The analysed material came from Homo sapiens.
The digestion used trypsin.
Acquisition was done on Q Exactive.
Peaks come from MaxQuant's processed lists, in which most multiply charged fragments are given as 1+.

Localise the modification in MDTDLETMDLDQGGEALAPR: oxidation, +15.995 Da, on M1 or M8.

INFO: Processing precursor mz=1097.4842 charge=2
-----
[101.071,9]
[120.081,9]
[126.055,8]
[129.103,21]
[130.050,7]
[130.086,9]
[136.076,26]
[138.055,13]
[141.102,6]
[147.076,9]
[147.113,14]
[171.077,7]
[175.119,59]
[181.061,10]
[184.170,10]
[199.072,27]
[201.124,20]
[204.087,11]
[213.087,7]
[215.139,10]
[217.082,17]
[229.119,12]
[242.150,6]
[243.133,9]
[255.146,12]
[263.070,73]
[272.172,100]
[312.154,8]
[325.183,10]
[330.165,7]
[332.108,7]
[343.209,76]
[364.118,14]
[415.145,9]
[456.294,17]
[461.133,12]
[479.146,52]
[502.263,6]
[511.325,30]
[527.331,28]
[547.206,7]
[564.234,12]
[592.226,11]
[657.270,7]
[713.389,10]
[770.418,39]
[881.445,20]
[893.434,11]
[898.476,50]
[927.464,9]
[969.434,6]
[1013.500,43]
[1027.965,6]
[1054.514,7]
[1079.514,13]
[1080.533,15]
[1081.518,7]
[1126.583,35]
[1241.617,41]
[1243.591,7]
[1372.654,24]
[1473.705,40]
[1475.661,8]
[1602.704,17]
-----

M1 is the site: M[+15.9949]DTDLETMDLDQGGEALAPR. b2 at 263.070, b4 at 479.146 and y14 at 1473.705 can be explained by M1 but not by M8.

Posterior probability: 0.99
Peaks accounted for:
- 272.17: y2
- 343.21: y3
- 263.07: b2
- 175.12: y1
- 479.15: b4
- 898.48: y9
- 1013.50: y10
- 1241.62: y12
- 1473.71: y14
- 770.42: y8
- 1126.58: y11
- 527.33: y5
- 199.07: b2-CH4SO
- 1372.65: y13
- 881.45: y9-NH3
- 201.12: internal-DL-CO
- 217.08: internal-DT
- 456.29: y4
- 364.12: b3
- 564.23: a5
- 255.15: y2-NH3
- 229.12: internal-DL
- 461.13: b4-H2O
- 592.23: b5
- 713.39: y7
- 215.14: internal-LE-CO
- 243.13: internal-LE
- 415.15: b4-CH4SO
- 101.07: Q immonium
- 312.15: internal-TDL-H2O
- 657.27: b6-CH4SO
- 332.11: internal-DTD
- 330.17: internal-TDL